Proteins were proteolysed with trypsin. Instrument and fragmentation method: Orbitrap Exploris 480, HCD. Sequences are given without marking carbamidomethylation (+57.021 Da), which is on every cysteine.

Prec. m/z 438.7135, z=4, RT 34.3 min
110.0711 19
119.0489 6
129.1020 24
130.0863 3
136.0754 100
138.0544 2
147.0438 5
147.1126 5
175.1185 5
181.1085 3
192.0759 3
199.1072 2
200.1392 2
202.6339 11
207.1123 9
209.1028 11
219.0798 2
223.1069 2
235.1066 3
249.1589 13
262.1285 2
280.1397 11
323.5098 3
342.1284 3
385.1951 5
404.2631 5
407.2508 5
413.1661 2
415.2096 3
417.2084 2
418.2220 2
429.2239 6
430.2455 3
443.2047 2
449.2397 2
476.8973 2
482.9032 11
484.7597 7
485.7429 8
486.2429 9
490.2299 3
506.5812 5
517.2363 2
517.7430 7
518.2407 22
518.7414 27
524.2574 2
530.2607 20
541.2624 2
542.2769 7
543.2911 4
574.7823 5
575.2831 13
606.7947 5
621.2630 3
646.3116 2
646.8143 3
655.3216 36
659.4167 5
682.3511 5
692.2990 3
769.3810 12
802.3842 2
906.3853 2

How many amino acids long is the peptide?
15 residues in total.

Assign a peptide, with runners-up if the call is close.
YAAHPEDAKSYDTKR
P(correct): 99%

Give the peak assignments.
110.0711: Imm-H
136.0754: Imm-Y
175.1185: y1
181.1085: internal AH-CO
200.1392: internal AK
202.6339: y3²⁺
207.1123: a2
209.1028: internal AH
235.1066: b2
280.1397: internal AAH
323.5098: y8³⁺
342.1284: internal PED
385.1951: y6²⁺
404.2631: y3
413.1661: internal PEDA
415.2096: a4
443.2047: b4
449.2397: y7²⁺
482.9032: y12³⁺
484.7597: y8²⁺
506.5812: y13³⁺
530.2607: y14³⁺
541.2624: internal PEDAK
542.2769: y9²⁺
606.7947: y10²⁺
646.3116: y11-H2O²⁺
646.8143: y11-NH3²⁺
655.3216: y11²⁺
682.3511: y5
769.3810: y6

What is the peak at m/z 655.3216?
The signal at m/z 655.3216 corresponds to y11²⁺, namely the last 11 residues (PEDAKSYDTKR), charge 2+.

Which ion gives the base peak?
Assignment for m/z 136.0754: Imm-Y, i.e. the immonium ion of tyrosine.

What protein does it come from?
4-deoxy-L-threo-5-hexosulose-uronate ketol-isomerase (kduI, A0A139LJ02, Bacteroides intestinalis), residues 9 to 23.

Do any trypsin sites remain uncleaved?
2 missed: after K9 and K14.